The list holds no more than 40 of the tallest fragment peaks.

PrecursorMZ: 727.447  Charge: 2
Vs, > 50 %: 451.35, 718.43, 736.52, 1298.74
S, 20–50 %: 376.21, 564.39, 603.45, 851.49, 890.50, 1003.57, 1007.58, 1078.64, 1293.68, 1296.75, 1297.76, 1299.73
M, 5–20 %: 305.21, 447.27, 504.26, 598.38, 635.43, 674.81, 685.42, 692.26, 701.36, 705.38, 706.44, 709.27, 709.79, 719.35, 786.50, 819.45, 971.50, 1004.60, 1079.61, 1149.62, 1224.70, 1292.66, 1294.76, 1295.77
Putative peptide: [+304.2071]-AAGVDTALK[+304.2071], 0.99
Molecular formula: C52[13C]14H114N12[15N]4O19 | Explained intensity: 42% | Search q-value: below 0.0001 | Protein: biotin--[biotin carboxyl-carrier protein] ligase (KY5_5063, A0A291QEE3) | Taxon: Streptomyces formicae | Neutral mass: 1452.879 Da | Order taken from the database: none
Peaks accounted for:
| m/z | ion |
|---|---|
| 451.35 | y_1 |
| 564.39 | y_2 |
| 635.43 | y_3 |
| 736.52 | y_4 |
| 851.49 | y_5 |
| 1007.58 | y_7 |
| 1078.64 | y_8 |
| 376.21 | b_1 |
| 447.27 | b_2 |
| 504.26 | b_3 |
| 603.45 | b_4 |
| 819.45 | b_6 |
| 890.50 | b_7 |
| 1003.57 | b_8 |
| 1004.60 | b_8 isotope |
| 1079.61 | y_8 isotope |

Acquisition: The sample originates from Streptomyces formicae. Conditions of this sample: material: whole-cell biomass; medium: SFM agar; time: 5 days growth. enzyme=trypsin. For these measurements the instrument was Orbitrap Eclipse and fragmentation was done by CID. Expect fragment mass errors of up to 0.5 m/z.